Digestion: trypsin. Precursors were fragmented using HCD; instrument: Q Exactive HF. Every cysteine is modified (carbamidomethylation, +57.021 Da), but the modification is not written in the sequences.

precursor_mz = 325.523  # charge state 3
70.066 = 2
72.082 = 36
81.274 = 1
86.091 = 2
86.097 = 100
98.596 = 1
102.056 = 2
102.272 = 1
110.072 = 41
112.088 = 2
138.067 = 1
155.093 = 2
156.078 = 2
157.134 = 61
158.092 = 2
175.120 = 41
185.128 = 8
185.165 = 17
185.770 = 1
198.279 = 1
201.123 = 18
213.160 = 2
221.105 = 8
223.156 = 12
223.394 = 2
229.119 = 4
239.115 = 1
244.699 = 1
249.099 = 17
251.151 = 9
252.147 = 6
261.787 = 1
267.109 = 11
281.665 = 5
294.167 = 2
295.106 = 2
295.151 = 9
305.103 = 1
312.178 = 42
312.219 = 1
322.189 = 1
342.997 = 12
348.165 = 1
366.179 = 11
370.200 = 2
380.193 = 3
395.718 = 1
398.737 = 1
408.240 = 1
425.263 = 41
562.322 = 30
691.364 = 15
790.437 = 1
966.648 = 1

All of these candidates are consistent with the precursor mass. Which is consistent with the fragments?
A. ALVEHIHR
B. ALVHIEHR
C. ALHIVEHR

A = ALVEHIHR. How many b and y ions does each candidate match? 9 for A, 6 for B and 6 for C.

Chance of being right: 99%
Fragment matches: immonium V (72.08), immonium L/I (86.10), immonium E (102.06), immonium H (110.07), immonium R-NH3 (112.09), a2 (157.13), y1-NH3 (158.09), y1 (175.12), b2 (185.13), internal LV-CO (185.17), internal VE-CO (201.12), internal LV (213.16), internal HI-CO (223.16), internal VE (229.12), internal EH-CO (239.12), internal EH-H2O (249.10), internal HI (251.15), internal EH (267.11), y4++ (281.67), y2-H2O (294.17), y2-NH3 (295.15), y2 (312.18), internal VEH-H2O (348.17), internal VEH (366.18), internal EHI (380.19), y6++ (395.72), y3-NH3 (408.24), y3 (425.26), y4 (562.32), y5 (691.36), y6 (790.44)